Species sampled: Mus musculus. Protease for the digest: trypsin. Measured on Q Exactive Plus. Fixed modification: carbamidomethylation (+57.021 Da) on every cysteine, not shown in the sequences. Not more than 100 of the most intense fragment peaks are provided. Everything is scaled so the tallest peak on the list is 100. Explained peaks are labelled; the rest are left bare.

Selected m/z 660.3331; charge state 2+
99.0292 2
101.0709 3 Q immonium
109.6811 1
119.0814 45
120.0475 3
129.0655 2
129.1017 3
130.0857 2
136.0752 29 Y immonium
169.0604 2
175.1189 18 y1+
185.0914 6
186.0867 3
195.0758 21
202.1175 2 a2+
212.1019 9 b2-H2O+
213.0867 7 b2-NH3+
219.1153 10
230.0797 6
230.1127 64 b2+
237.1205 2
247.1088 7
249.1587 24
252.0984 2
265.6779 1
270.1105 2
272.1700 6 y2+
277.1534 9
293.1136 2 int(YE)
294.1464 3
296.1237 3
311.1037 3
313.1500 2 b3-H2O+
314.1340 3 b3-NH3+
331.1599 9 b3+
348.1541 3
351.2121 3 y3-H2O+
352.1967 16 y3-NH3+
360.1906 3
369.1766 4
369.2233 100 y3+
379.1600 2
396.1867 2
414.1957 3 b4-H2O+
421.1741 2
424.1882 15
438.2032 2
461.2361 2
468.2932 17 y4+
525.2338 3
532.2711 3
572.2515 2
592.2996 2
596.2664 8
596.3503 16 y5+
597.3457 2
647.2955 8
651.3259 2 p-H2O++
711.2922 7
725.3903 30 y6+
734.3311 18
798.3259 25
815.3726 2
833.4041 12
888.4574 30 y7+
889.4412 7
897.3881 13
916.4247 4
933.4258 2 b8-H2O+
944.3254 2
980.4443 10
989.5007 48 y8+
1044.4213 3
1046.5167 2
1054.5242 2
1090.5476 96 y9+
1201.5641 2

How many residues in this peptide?
11 amino acid residues.

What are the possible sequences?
{"TQTTYEQVPPR": "99%"}
Apparently also in the isolation window: LYM[Oxidation]VSDASGSM[Oxidation]K (2+, m/z 660.79): 277.1534: b2+; 294.1464: y2+; 424.1882: b3+; 438.2032: y4+; 525.2338: y5+; 596.2664: y6+; 711.2922: y7+; 798.3259: y8+